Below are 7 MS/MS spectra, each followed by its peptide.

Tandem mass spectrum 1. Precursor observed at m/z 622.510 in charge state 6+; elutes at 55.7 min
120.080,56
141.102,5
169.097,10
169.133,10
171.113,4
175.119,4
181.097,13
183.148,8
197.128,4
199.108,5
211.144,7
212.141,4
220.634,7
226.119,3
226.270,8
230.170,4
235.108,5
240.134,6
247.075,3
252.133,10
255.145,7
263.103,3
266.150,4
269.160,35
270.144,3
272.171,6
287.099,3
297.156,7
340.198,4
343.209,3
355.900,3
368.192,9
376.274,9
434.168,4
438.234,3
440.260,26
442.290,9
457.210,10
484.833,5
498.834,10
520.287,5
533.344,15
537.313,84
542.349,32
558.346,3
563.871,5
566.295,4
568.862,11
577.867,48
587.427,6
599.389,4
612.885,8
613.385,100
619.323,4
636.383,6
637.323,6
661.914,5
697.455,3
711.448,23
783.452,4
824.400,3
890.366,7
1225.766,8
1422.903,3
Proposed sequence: [TMT6plex]-K[TMT6plex]PAAGLSAAPVPTAPAAGAPLMDFGNDFVPPAPR
Estimated confidence: good
Monoisotopic mass: 3729.0118 Da
Backbone bonds with an ion: 15 of 33
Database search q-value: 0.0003
Observed mass: 3729.016 Da
Annotation: {"175.119": "y1", "272.171": "y2", "343.209": "y3", "440.260": "y4", "220.634": "y4^2", "537.313": "y5", "269.160": "y5^2", "636.383": "y6", "783.452": "y7", "587.427": "b1", "442.290": "b5^2", "498.834": "b6^2", "542.349": "b7^2", "577.867": "b8^2", "1225.766": "b9", "613.385": "b9^2", "661.914": "b10^2", "711.448": "b11^2", "255.145": "y2-17", "520.287": "y5-17", "533.344": "b7-18^2", "568.862": "b8-18^2", "141.102": "internal-PA-28", "169.097": "internal-PA", "169.133": "internal-PV-28", "171.113": "internal-GL", "181.097": "internal-PT-18", "183.148": "internal-PL-28", "197.128": "internal-PV", "199.108": "internal-PT", "211.144": "internal-PL", "226.119": "internal-GAP", "235.108": "internal-DF-28", "240.134": "internal-PAA", "247.075": "internal-MD", "252.133": "internal-PTA-18", "263.103": "internal-DF", "266.150": "internal-PPA", "270.144": "internal-PTA", "287.099": "internal-GND", "297.156": "internal-PAAG", "368.192": "internal-PAAGA", "434.168": "internal-DFGN", "438.234": "internal-PTAPA", "457.210": "internal-PLMD", "120.080": "immonium F", "230.170": "cleaved tag"}

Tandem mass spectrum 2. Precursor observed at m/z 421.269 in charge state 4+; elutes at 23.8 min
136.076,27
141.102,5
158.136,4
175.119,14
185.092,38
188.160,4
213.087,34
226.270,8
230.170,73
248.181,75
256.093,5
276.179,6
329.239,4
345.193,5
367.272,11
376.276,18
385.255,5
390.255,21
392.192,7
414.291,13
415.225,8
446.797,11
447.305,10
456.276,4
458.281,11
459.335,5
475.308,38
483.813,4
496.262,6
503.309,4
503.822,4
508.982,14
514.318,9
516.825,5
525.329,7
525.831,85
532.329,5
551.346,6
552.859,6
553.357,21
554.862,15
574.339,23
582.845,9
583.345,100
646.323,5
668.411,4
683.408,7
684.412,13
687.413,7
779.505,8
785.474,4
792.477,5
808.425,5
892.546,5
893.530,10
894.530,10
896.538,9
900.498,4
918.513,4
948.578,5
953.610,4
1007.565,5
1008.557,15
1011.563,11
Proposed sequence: [TMT6plex]-SRYEALK[TMT6plex]K[TMT6plex]
Estimated confidence: good
Monoisotopic mass: 1681.0495 Da
Backbone bonds with an ion: 3 of 7
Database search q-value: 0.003
Observed mass: 1681.047 Da
Annotation: {"376.276": "y1", "367.272": "y2^2", "459.335": "y4^2", "456.276": "b2-17", "136.076": "immonium Y", "230.170": "cleaved tag"}

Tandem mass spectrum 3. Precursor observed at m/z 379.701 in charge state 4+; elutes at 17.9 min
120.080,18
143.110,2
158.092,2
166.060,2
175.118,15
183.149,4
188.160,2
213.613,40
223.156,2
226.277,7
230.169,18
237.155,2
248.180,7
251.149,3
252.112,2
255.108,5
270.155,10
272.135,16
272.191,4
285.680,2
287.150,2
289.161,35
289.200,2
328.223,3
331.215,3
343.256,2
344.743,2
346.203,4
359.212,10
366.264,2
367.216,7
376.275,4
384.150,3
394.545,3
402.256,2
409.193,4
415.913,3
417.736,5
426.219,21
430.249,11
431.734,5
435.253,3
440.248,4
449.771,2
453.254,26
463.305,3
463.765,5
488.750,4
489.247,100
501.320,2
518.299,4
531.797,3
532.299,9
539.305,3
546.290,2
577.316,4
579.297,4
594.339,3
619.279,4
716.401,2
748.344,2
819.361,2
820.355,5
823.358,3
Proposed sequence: [TMT6plex]-EAFREDLHNR
Estimated confidence: firm
Monoisotopic mass: 1514.7793 Da
Backbone bonds with an ion: 9 of 9
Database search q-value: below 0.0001
Observed mass: 1514.775 Da
Annotation: {"175.118": "y1", "289.161": "y2", "426.219": "y3", "213.613": "y3^2", "539.305": "y4", "270.155": "y4^2", "579.297": "y9^2", "359.212": "b1", "430.249": "b2", "577.316": "b3", "367.216": "b4^2", "431.734": "b5^2", "489.247": "b6^2", "158.092": "y1-17", "272.135": "y2-17", "409.193": "y3-17", "331.215": "a1", "402.256": "a2", "223.156": "internal-LH-28", "251.149": "internal-LH", "120.080": "immonium F", "230.169": "cleaved tag"}

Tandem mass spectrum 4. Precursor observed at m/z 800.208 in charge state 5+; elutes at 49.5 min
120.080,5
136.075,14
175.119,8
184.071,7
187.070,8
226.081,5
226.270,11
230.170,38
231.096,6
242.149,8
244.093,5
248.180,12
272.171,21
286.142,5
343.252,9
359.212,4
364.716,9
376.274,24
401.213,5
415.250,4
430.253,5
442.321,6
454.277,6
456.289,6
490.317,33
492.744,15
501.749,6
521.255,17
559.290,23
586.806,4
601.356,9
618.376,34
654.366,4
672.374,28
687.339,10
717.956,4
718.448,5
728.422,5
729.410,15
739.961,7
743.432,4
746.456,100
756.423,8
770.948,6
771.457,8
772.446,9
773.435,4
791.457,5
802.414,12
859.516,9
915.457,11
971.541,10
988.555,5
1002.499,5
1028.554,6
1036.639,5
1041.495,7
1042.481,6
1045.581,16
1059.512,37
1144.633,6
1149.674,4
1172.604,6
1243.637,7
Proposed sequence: [TMT6plex]-EAELENSGLALYDGK[TMT6plex]DGTDGETEVGEIQQNK[TMT6plex]
Estimated confidence: firm
Monoisotopic mass: 3996.0056 Da
Backbone bonds with an ion: 15 of 30
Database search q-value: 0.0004
Observed mass: 3996.004 Da
Annotation: {"376.274": "y1", "490.317": "y2", "618.376": "y3", "859.516": "y5", "988.555": "y6", "1045.581": "y7", "359.212": "b1", "430.253": "b2", "559.290": "b3", "672.374": "b4", "915.457": "b6", "1002.499": "b7", "1059.512": "b8", "1172.604": "b9", "1243.637": "b10", "728.422": "y4-18", "729.410": "y4-17", "971.541": "y6-17", "1028.554": "y7-17", "654.366": "b4-18", "1041.495": "b8-18", "1042.481": "b8-17", "187.070": "internal-GE", "226.081": "internal-EN-18", "231.096": "internal-ET", "242.149": "internal-IQ", "244.093": "internal-EN", "136.075": "immonium Y", "230.170": "cleaved tag"}

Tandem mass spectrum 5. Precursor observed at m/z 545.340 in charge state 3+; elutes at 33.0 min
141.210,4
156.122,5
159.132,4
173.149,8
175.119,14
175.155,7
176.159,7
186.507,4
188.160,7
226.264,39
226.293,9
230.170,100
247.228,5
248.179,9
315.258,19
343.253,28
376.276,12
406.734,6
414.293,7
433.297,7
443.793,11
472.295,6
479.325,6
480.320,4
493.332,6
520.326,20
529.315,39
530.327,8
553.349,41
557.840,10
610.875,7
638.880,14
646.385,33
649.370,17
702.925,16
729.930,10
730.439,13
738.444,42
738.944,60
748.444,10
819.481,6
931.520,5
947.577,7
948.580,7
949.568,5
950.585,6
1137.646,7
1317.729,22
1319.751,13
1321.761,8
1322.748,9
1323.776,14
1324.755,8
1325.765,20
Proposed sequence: [TMT6plex]-IADK[TMT6plex]VESGK[TMT6plex]
Estimated confidence: firm
Monoisotopic mass: 1633.0019 Da
Backbone bonds with an ion: 8 of 8
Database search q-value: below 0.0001
Observed mass: 1632.998 Da
Annotation: {"376.276": "y1", "433.297": "y2", "520.326": "y3", "649.370": "y4", "748.444": "y5", "553.349": "y6^2", "610.875": "y7^2", "646.385": "y8^2", "343.253": "b1", "414.293": "b2", "529.315": "b3", "443.793": "b4^2", "493.332": "b5^2", "557.840": "b6^2", "730.439": "y5-18", "315.258": "a1", "230.170": "cleaved tag"}

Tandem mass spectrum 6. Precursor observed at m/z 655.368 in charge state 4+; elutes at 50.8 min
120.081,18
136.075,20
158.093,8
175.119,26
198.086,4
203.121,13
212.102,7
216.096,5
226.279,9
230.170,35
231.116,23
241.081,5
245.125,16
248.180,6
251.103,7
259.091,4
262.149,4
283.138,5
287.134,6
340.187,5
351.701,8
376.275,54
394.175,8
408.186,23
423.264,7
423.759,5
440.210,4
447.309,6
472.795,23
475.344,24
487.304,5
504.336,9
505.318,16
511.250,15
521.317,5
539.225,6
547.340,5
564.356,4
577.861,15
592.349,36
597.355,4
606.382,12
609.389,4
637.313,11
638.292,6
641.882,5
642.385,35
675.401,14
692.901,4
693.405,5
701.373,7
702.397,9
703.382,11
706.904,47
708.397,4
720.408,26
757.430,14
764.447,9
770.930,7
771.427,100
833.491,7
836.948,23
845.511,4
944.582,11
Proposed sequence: [TMT6plex]-EK[TMT6plex]EVPLEEEMLIQSEK[TMT6plex]
Estimated confidence: firm
Monoisotopic mass: 2617.4493 Da
Backbone bonds with an ion: 13 of 15
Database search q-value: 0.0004
Observed mass: 2617.443 Da
Annotation: {"376.275": "y1", "505.318": "y2", "592.349": "y3", "720.408": "y4", "833.491": "y5", "845.511": "b3", "423.264": "b3^2", "944.582": "b4", "472.795": "b4^2", "521.317": "b5^2", "577.861": "b6^2", "642.385": "b7^2", "706.904": "b8^2", "771.427": "b9^2", "836.948": "b10^2", "487.304": "y2-18", "702.397": "y4-18", "703.382": "y4-17", "351.701": "y4-18^2", "198.086": "internal-QS-18", "216.096": "internal-QS", "241.081": "internal-EE-18", "259.091": "internal-EE", "340.187": "internal-PLE", "230.170": "cleaved tag"}

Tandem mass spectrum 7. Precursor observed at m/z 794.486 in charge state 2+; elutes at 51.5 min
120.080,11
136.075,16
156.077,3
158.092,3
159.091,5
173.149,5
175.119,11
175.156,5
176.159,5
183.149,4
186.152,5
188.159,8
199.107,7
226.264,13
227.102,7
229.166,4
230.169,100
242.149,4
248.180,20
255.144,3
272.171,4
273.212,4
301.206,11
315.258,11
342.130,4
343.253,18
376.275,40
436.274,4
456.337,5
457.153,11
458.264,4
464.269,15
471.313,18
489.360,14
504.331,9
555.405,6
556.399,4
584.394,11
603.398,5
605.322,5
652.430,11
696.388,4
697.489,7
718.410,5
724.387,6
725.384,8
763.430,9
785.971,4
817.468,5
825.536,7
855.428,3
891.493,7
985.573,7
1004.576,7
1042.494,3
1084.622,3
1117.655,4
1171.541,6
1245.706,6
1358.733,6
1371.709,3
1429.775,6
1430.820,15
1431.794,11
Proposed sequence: [TMT6plex]-IQLLQC[Carbamidomethyl]VQK[TMT6plex]
Estimated confidence: firm
Monoisotopic mass: 1586.9584 Da
Backbone bonds with an ion: 8 of 8
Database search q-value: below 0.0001
Observed mass: 1586.957 Da
Annotation: {"376.275": "y1", "504.331": "y2", "603.398": "y3", "763.430": "y4", "891.493": "y5", "1004.576": "y6", "1117.655": "y7", "1245.706": "y8", "343.253": "b1", "471.313": "b2", "584.394": "b3", "697.489": "b4", "825.536": "b5", "985.573": "b6", "1084.622": "b7", "315.258": "a1", "556.399": "a3", "785.971": "parent-17^2", "230.169": "cleaved tag"}

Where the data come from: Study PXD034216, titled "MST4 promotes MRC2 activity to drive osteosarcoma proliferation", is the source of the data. Sample: Homo sapiens. Conditions of this sample: strain: SaOS-2; material: osteosarcoma cells; tmt mix: MST4 overexpression and empty vector control, three replicates each. Protease: trypsin. Tandem mass spectra were obtained on Orbitrap Fusion by means of HCD fragmentation.